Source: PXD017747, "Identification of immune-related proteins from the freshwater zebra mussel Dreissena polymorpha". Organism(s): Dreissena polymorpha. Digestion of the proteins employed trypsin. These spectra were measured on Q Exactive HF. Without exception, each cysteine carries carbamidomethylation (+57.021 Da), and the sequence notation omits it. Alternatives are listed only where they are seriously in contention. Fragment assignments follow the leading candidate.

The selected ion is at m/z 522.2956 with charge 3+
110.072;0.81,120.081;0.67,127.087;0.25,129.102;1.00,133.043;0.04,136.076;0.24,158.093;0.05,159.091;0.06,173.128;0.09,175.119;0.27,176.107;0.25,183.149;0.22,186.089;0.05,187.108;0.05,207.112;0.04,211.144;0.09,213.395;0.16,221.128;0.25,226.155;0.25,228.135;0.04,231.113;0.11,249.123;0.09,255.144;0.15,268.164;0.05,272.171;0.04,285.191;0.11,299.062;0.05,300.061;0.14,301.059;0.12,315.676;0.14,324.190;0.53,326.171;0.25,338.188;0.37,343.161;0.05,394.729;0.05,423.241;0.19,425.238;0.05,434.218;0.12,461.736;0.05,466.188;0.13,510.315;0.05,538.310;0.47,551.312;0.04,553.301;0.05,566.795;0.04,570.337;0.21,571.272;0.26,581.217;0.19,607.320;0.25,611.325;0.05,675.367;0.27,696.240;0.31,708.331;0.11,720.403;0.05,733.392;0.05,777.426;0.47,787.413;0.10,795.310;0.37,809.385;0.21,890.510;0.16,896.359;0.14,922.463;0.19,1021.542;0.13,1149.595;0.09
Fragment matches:
imm. H	110.072
imm. F	120.081
b2-NH3++	127.087
y1-NH3	158.093
y1	175.119
y2-NH3	255.144
y2	272.171
b6++	338.188
b7++	394.729
b8++	423.241
a5	510.315
b5	538.310
y5	607.320
b6	675.367
y6	720.403
y7	777.426
y8	890.510
Top hit: RLPNGHLGISFTPR
Probability: 99%
Molecular formula: C70H113N23O18
Error: +1.0 ppm
Cleavages seen: 7 of 13
Protein match: Uncharacterized protein (DPMN_118122, A0A9D4JN80)
Location: 3194-3207
Precursor neutral mass: 1563.865 Da
Residues the ladder does not order: R1-G5, S10-T12